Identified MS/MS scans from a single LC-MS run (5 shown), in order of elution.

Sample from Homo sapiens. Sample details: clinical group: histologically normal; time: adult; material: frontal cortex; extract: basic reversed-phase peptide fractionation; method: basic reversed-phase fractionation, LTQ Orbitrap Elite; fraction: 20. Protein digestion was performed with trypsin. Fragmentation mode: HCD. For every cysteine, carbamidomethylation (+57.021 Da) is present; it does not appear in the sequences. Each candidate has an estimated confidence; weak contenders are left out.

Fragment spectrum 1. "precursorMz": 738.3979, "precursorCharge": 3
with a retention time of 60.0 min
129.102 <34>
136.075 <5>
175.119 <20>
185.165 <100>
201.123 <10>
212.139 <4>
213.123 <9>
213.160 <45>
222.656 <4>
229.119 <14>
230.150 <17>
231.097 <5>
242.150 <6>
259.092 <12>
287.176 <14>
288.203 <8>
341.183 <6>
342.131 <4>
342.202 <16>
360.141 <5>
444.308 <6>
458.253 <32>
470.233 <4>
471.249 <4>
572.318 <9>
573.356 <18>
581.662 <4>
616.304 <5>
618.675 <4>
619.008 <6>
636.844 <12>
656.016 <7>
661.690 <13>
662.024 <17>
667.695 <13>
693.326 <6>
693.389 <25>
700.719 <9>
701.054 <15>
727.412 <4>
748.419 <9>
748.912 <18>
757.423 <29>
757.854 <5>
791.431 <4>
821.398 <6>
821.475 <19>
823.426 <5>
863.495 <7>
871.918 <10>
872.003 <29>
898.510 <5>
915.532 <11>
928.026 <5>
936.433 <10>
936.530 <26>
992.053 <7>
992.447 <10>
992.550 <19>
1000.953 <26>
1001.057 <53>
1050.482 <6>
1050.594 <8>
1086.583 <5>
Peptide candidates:
1) LVEETKQLELDLNDERLR (secure)
Modifications: none
Calculated monoisotopic mass: 2212.1699 Da
Organism: Homo sapiens
Annotation:
129.102 <34> = unassigned
136.075 <5> = unassigned
175.119 <20> = y1
185.165 <100> = a2
201.123 <10> = unassigned
212.139 <4> = unassigned
213.123 <9> = unassigned
213.160 <45> = b2
222.656 <4> = y3^2
229.119 <14> = unassigned
230.150 <17> = unassigned
231.097 <5> = unassigned
242.150 <6> = unassigned
259.092 <12> = unassigned
287.176 <14> = y4^2
288.203 <8> = y2
341.183 <6> = unassigned
342.131 <4> = internal EET-H2O
342.202 <16> = b3
360.141 <5> = internal EET
444.308 <6> = y3
458.253 <32> = y7^2
470.233 <4> = unassigned
471.249 <4> = b4
572.318 <9> = y9^2
573.356 <18> = y4
581.662 <4> = unassigned
616.304 <5> = unassigned
618.675 <4> = unassigned
619.008 <6> = unassigned
636.844 <12> = unassigned
656.016 <7> = unassigned
661.690 <13> = unassigned
662.024 <17> = unassigned
667.695 <13> = unassigned
693.326 <6> = unassigned
693.389 <25> = unassigned
700.719 <9> = unassigned
701.054 <15> = unassigned
727.412 <4> = unassigned
748.419 <9> = unassigned
748.912 <18> = unassigned
757.423 <29> = unassigned
757.854 <5> = unassigned
791.431 <4> = unassigned
821.398 <6> = unassigned
821.475 <19> = unassigned
823.426 <5> = unassigned
863.495 <7> = unassigned
871.918 <10> = unassigned
872.003 <29> = unassigned
898.510 <5> = unassigned
915.532 <11> = unassigned
928.026 <5> = unassigned
936.433 <10> = unassigned
936.530 <26> = unassigned
992.053 <7> = unassigned
992.447 <10> = unassigned
992.550 <19> = unassigned
1000.953 <26> = unassigned
1001.057 <53> = unassigned
1050.482 <6> = unassigned
1050.594 <8> = unassigned
1086.583 <5> = unassigned

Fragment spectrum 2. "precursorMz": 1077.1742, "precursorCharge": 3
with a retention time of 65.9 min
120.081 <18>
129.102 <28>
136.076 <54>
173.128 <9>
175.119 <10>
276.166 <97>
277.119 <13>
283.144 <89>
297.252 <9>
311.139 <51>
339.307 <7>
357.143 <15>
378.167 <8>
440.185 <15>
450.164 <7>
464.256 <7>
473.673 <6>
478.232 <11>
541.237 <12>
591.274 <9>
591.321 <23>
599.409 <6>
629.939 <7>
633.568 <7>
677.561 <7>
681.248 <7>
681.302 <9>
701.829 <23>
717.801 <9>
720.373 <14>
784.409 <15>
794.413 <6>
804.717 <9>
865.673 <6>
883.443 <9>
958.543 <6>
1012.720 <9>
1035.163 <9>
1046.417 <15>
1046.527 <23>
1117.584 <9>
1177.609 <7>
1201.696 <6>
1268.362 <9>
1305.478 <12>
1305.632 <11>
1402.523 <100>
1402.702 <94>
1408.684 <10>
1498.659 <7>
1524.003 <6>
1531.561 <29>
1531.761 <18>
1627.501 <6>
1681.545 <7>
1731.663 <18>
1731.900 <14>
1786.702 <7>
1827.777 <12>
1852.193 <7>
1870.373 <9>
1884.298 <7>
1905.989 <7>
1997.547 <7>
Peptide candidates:
1) YFETSALKEEATKSIEPGSDYYELSDTR (probable)
Modifications: none
Calculated monoisotopic mass: 3228.4986 Da
Organism: Homo sapiens
Annotation:
120.081 <18> = F immonium
129.102 <28> = unassigned
136.076 <54> = Y immonium
173.128 <9> = unassigned
175.119 <10> = y1
276.166 <97> = y2
277.119 <13> = unassigned
283.144 <89> = a2
297.252 <9> = unassigned
311.139 <51> = b2
339.307 <7> = unassigned
357.143 <15> = internal PGSD
378.167 <8> = internal FET
440.185 <15> = b3
450.164 <7> = unassigned
464.256 <7> = unassigned
473.673 <6> = unassigned
478.232 <11> = y4
541.237 <12> = b4
591.274 <9> = b10-NH3^2
591.321 <23> = y5
599.409 <6> = unassigned
629.939 <7> = unassigned
633.568 <7> = unassigned
677.561 <7> = unassigned
681.248 <7> = unassigned
681.302 <9> = b6-H2O
701.829 <23> = unassigned
717.801 <9> = unassigned
720.373 <14> = unassigned
784.409 <15> = unassigned
794.413 <6> = unassigned
804.717 <9> = unassigned
865.673 <6> = unassigned
883.443 <9> = unassigned
958.543 <6> = unassigned
1012.720 <9> = unassigned
1035.163 <9> = unassigned
1046.417 <15> = unassigned
1046.527 <23> = unassigned
1117.584 <9> = unassigned
1177.609 <7> = unassigned
1201.696 <6> = unassigned
1268.362 <9> = unassigned
1305.478 <12> = unassigned
1305.632 <11> = unassigned
1402.523 <100> = unassigned
1402.702 <94> = unassigned
1408.684 <10> = unassigned
1498.659 <7> = unassigned
1524.003 <6> = unassigned
1531.561 <29> = unassigned
1531.761 <18> = unassigned
1627.501 <6> = unassigned
1681.545 <7> = unassigned
1731.663 <18> = unassigned
1731.900 <14> = unassigned
1786.702 <7> = unassigned
1827.777 <12> = unassigned
1852.193 <7> = unassigned
1870.373 <9> = unassigned
1884.298 <7> = unassigned
1905.989 <7> = unassigned
1997.547 <7> = unassigned

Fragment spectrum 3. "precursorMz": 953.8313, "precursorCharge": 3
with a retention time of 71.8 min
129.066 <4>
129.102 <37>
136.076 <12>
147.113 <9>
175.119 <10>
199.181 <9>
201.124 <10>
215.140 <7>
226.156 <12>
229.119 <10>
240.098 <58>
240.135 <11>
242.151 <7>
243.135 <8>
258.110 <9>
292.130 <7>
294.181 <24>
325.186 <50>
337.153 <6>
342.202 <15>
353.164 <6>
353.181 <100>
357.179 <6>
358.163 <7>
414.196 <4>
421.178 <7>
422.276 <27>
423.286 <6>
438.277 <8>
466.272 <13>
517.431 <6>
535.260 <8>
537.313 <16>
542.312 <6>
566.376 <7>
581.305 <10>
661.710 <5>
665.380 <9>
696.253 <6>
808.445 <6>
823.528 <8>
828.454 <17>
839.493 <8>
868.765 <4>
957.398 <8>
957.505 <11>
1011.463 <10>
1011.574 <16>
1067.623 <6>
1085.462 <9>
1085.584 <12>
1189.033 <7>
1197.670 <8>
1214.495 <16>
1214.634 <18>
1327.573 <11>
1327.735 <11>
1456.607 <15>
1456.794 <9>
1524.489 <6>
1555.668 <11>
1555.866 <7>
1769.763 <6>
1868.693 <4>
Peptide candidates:
1) (pyro)-QQILDEKPKLQVELEQEYQDKFK (probable)
Modifications: cyclisation to pyroglutamate on the N-terminus
Calculated monoisotopic mass: 2858.4702 Da
Organism: Homo sapiens
Annotation:
129.066 <4> = unassigned
129.102 <37> = y1-H2O
136.076 <12> = Y immonium
147.113 <9> = y1
175.119 <10> = unassigned
199.181 <9> = unassigned
201.124 <10> = unassigned
215.140 <7> = unassigned
226.156 <12> = unassigned
229.119 <10> = unassigned
240.098 <58> = b2
240.135 <11> = unassigned
242.151 <7> = unassigned
243.135 <8> = unassigned
258.110 <9> = unassigned
292.130 <7> = unassigned
294.181 <24> = y2
325.186 <50> = a3
337.153 <6> = unassigned
342.202 <15> = internal ILD
353.164 <6> = unassigned
353.181 <100> = b3
357.179 <6> = internal QVE
358.163 <7> = internal LDE
414.196 <4> = unassigned
421.178 <7> = unassigned
422.276 <27> = y3
423.286 <6> = unassigned
438.277 <8> = unassigned
466.272 <13> = unassigned
517.431 <6> = unassigned
535.260 <8> = unassigned
537.313 <16> = unassigned
542.312 <6> = unassigned
566.376 <7> = unassigned
581.305 <10> = unassigned
661.710 <5> = unassigned
665.380 <9> = unassigned
696.253 <6> = unassigned
808.445 <6> = unassigned
823.528 <8> = unassigned
828.454 <17> = unassigned
839.493 <8> = unassigned
868.765 <4> = unassigned
957.398 <8> = unassigned
957.505 <11> = unassigned
1011.463 <10> = unassigned
1011.574 <16> = unassigned
1067.623 <6> = unassigned
1085.462 <9> = unassigned
1085.584 <12> = unassigned
1189.033 <7> = unassigned
1197.670 <8> = unassigned
1214.495 <16> = unassigned
1214.634 <18> = unassigned
1327.573 <11> = unassigned
1327.735 <11> = unassigned
1456.607 <15> = unassigned
1456.794 <9> = unassigned
1524.489 <6> = unassigned
1555.668 <11> = unassigned
1555.866 <7> = unassigned
1769.763 <6> = unassigned
1868.693 <4> = unassigned

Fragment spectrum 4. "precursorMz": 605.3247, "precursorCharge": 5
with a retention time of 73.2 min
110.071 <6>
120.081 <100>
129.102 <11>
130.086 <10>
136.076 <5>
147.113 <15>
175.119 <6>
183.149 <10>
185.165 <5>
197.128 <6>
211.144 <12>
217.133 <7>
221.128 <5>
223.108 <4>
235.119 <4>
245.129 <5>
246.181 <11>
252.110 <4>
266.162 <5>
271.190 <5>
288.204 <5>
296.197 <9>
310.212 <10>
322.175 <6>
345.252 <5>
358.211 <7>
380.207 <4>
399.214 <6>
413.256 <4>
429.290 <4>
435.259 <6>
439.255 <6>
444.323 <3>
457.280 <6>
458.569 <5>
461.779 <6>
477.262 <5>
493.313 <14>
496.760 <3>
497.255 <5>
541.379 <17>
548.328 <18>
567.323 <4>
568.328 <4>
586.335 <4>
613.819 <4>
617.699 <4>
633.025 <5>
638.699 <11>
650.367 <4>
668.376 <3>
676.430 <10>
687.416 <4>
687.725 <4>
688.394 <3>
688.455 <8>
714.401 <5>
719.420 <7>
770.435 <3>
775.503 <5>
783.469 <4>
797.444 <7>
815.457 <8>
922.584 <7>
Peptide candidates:
1) FPLVEQTFFPNHKPM(ox)VTAPHFPVVVK (probable)
Modifications: oxidation on M15
Calculated monoisotopic mass: 3021.5939 Da
Organism: Homo sapiens
Annotation:
110.071 <6> = H immonium
120.081 <100> = F immonium
129.102 <11> = y1-H2O
130.086 <10> = y1-NH3
136.076 <5> = unassigned
147.113 <15> = y1
175.119 <6> = unassigned
183.149 <10> = internal PL-CO
185.165 <5> = unassigned
197.128 <6> = internal PV
211.144 <12> = internal PL
217.133 <7> = a2
221.128 <5> = unassigned
223.108 <4> = unassigned
235.119 <4> = internal PH
245.129 <5> = b2
246.181 <11> = y2
252.110 <4> = internal NH
266.162 <5> = internal HK
271.190 <5> = y5^2
288.204 <5> = unassigned
296.197 <9> = internal PVV
310.212 <10> = internal PLV
322.175 <6> = unassigned
345.252 <5> = y3
358.211 <7> = b3
380.207 <4> = internal NHK
399.214 <6> = unassigned
413.256 <4> = y7^2
429.290 <4> = a4
435.259 <6> = unassigned
439.255 <6> = internal PLVE
444.323 <3> = y4
457.280 <6> = b4
458.569 <5> = unassigned
461.779 <6> = y8^2
477.262 <5> = unassigned
493.313 <14> = unassigned
496.760 <3> = unassigned
497.255 <5> = unassigned
541.379 <17> = y5
548.328 <18> = unassigned
567.323 <4> = unassigned
568.328 <4> = y15^3
586.335 <4> = unassigned
613.819 <4> = unassigned
617.699 <4> = unassigned
633.025 <5> = unassigned
638.699 <11> = unassigned
650.367 <4> = unassigned
668.376 <3> = unassigned
676.430 <10> = unassigned
687.416 <4> = unassigned
687.725 <4> = unassigned
688.394 <3> = unassigned
688.455 <8> = unassigned
714.401 <5> = unassigned
719.420 <7> = unassigned
770.435 <3> = unassigned
775.503 <5> = unassigned
783.469 <4> = unassigned
797.444 <7> = unassigned
815.457 <8> = unassigned
922.584 <7> = unassigned

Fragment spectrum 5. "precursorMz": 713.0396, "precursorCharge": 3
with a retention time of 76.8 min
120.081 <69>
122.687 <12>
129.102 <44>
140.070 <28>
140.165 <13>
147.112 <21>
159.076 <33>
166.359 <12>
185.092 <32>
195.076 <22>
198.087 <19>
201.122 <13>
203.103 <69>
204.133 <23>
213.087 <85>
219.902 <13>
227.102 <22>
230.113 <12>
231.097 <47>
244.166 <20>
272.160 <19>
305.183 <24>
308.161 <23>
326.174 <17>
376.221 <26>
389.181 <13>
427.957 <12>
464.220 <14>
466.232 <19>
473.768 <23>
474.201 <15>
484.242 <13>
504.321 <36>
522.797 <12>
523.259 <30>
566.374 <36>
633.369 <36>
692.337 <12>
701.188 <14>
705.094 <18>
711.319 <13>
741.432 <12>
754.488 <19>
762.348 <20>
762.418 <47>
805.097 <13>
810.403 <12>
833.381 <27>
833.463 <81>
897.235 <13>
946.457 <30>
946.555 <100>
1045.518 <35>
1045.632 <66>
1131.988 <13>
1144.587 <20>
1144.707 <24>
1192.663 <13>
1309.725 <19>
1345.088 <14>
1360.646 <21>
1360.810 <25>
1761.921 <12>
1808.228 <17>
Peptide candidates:
1) ETLGTGAFSEVVLAEEKATGK (probable)
Modifications: none
Calculated monoisotopic mass: 2136.0950 Da
Organism: Homo sapiens
Annotation:
120.081 <69> = F immonium
122.687 <12> = unassigned
129.102 <44> = y1-H2O
140.070 <28> = unassigned
140.165 <13> = unassigned
147.112 <21> = y1
159.076 <33> = unassigned
166.359 <12> = unassigned
185.092 <32> = unassigned
195.076 <22> = unassigned
198.087 <19> = unassigned
201.122 <13> = unassigned
203.103 <69> = a2
204.133 <23> = y2
213.087 <85> = b2-H2O
219.902 <13> = unassigned
227.102 <22> = unassigned
230.113 <12> = internal TGA
231.097 <47> = b2
244.166 <20> = unassigned
272.160 <19> = internal TLG
305.183 <24> = y3
308.161 <23> = unassigned
326.174 <17> = b3-H2O
376.221 <26> = y4
389.181 <13> = unassigned
427.957 <12> = unassigned
464.220 <14> = unassigned
466.232 <19> = unassigned
473.768 <23> = y9^2
474.201 <15> = unassigned
484.242 <13> = b5-H2O
504.321 <36> = y5
522.797 <12> = unassigned
523.259 <30> = unassigned
566.374 <36> = unassigned
633.369 <36> = y6
692.337 <12> = unassigned
701.188 <14> = unassigned
705.094 <18> = unassigned
711.319 <13> = unassigned
741.432 <12> = unassigned
754.488 <19> = unassigned
762.348 <20> = unassigned
762.418 <47> = y7
805.097 <13> = unassigned
810.403 <12> = unassigned
833.381 <27> = unassigned
833.463 <81> = unassigned
897.235 <13> = unassigned
946.457 <30> = unassigned
946.555 <100> = unassigned
1045.518 <35> = unassigned
1045.632 <66> = unassigned
1131.988 <13> = unassigned
1144.587 <20> = unassigned
1144.707 <24> = unassigned
1192.663 <13> = unassigned
1309.725 <19> = unassigned
1345.088 <14> = unassigned
1360.646 <21> = unassigned
1360.810 <25> = unassigned
1761.921 <12> = b17
1808.228 <17> = unassigned